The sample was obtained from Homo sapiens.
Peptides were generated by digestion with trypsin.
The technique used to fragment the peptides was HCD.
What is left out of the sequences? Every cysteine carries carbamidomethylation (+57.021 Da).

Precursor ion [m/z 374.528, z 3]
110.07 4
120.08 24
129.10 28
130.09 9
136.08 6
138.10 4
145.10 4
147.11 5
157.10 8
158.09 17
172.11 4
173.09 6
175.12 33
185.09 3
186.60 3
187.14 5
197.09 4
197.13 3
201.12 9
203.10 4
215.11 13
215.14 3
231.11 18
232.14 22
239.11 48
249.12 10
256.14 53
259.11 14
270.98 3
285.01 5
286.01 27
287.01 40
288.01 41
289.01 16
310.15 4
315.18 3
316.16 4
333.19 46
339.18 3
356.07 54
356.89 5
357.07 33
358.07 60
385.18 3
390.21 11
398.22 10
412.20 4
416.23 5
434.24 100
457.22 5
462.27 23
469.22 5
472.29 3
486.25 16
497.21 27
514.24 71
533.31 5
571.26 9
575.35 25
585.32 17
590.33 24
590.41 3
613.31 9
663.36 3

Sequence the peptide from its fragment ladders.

From precursor m/z 374.528 and charge 3+, the neutral mass comes to 1120.562 Da.

Start at 19.018 (water plus a proton) and follow the y series from the C-terminus:
y1 175.12: +156.10 = R
y2 232.14: +57.02 = G
y3 333.19: +101.05 = T
y4 434.24: +101.05 = T
y5 533.31: +99.07 = V
y6 590.33: +57.02 = G
Delta (MH+ - last y): 531.24 = an unread stretch

b series, read from the N-terminus, beginning at a proton (1.007):
b(n) 256.14: +255.13 = an unread stretch
b(n) 385.18: +129.04 = E

Given the precursor mass, the b ion at 385.18 and the y ion at 590.33 break bonds that are 147.07 apart: F

Reading, N- to C-terminus: [255.13 Da]EFGVTTGR (unresolved stretches are given as masses).

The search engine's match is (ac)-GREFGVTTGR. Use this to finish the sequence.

(ac)-GR weighs 255.133, for the gap of 255.13.
Calculated mass 1120.563 Da; observed 1120.562 Da.

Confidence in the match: 99%
Matched peaks:
120.08: Imm-F
129.10: int(GV-CO)
157.10: int(GV)
158.09: y(1)-NH3
175.12: y(1)
185.09: int(TT-H2O)
201.12: int(VT)
203.10: int(TT)
215.11: y(2)-NH3
232.14: y(2)
239.11: b(2)-NH3
256.14: b(2)
315.18: y(3)-H2O
316.16: y(3)-NH3
333.19: y(3)
385.18: b(3)
416.23: y(4)-H2O
434.24: y(4)
514.24: b(4)-H2O
533.31: y(5)
571.26: b(5)-H2O
590.33: y(6)